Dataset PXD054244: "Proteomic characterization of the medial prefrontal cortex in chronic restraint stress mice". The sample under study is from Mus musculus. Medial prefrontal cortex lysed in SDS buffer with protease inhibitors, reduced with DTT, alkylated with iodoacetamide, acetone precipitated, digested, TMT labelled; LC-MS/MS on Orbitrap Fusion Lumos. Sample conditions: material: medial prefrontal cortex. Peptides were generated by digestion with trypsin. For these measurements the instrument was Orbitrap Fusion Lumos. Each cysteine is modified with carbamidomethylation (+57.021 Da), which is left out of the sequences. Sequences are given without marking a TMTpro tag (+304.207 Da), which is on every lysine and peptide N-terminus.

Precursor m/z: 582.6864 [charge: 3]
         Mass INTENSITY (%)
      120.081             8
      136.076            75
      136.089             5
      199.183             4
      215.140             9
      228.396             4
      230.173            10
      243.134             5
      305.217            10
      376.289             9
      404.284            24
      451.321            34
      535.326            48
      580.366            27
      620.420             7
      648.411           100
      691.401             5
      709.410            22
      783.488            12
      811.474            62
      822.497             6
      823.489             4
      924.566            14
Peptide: VMLYLLEEK (0.99)
Modified residues: only the fixed ones; Precursor mass error: +4.5 ppm; Cleavages seen: 8 of 8; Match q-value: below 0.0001; From protein: Huntingtin-associated protein 1 (Hap1, O35668); Location: 148-156; Organism: Mus musculus
Peak assignments: {"y1": 451.321, "y2": 580.366, "y3": 709.410, "y4": 822.497, "b1": 404.284, "b2": 535.326, "b3": 648.411, "b4": 811.474, "b5": 924.566, "y3-H2O": 691.401, "a1": 376.289, "a3": 620.420, "int LE-CO": 215.140, "int LE": 243.134, "Y immonium": 136.076, "intact tag": 305.217}